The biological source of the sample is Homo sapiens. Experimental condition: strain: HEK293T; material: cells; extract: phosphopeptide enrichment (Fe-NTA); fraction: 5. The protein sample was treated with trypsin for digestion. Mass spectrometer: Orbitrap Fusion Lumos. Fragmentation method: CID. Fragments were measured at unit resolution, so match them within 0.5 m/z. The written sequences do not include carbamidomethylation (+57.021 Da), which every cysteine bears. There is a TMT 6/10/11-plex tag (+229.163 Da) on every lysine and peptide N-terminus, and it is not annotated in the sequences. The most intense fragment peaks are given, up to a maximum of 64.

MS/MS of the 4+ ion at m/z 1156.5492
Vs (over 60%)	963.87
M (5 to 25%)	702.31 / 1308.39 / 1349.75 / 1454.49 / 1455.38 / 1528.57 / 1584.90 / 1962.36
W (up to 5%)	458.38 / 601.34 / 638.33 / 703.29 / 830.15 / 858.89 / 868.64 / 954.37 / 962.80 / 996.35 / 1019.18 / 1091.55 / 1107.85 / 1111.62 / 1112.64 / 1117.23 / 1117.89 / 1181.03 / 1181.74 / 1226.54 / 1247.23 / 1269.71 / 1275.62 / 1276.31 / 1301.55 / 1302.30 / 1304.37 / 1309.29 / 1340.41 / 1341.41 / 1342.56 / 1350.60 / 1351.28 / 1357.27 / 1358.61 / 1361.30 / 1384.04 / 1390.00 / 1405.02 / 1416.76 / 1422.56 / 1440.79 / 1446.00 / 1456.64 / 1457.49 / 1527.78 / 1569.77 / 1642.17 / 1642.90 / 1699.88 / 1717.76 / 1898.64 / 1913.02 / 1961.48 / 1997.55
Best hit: QNEPGLQTEDVQKPPLQMDNSVFLDDDS[Phospho]NQPM[Oxidation]PVSR
Est. probability: 98%
Runners-up: nothing close
Modifications: phosphorylation on S28 and oxidation on M32
Calculated mass: 4622.1712 Da
Explained intensity: 54%
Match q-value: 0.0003
Species: Homo sapiens
Precursor neutral mass: 4622.168 Da
Stretches of unproven order: Q1-E3, P4-L6, Q7-K13, P14-L16, M18-D19, S21-V22, D25-Q30, P31-M32, P33-R36
Interpreted peaks: [(963.87, "b13++"), (1454.49, "b22++"), (702.31, "y6+"), (1349.75, "y23++"), (458.38, "y4+"), (703.29, "y6+ iso1"), (1304.37, "b19++"), (1457.49, "y12+ iso1"), (601.34, "b3+"), (1456.64, "y12+"), (1358.61, "y12-H3PO4+"), (858.89, "y14++"), (1117.23, "b16++"), (1361.30, "b20++"), (1181.03, "b17++"), (868.64, "b6+"), (1527.78, "b23++"), (1717.76, "y15-H3PO4+")]